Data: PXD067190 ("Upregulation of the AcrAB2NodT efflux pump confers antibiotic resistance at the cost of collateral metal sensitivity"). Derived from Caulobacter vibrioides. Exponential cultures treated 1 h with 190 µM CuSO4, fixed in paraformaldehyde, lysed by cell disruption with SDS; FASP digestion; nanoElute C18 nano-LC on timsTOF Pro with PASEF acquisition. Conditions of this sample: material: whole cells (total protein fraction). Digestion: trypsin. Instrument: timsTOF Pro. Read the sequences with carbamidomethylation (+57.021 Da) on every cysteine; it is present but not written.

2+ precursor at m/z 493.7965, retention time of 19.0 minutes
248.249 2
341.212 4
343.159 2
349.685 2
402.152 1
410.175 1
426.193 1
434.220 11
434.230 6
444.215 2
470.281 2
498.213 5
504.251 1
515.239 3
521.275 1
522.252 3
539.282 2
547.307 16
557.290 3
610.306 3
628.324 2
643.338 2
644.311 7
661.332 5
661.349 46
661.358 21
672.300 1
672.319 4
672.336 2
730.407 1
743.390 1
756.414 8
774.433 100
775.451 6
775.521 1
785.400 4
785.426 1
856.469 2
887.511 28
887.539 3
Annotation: 434.220 -> y4; 547.307 -> y5; 643.338 -> y6-H2O; 661.349 -> y6; 774.433 -> y7; 887.511 -> y8
What it could be:
- VLINLTDAK: 0.99
Molecular formula: C44H79N11O14; Theoretical neutral mass: 985.5808 Da; Error: -2.4 ppm; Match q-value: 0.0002; Protein: TonB-dependent receptor (CC_3013, Q9A430); Order not fixed by the main ion series: T6-K9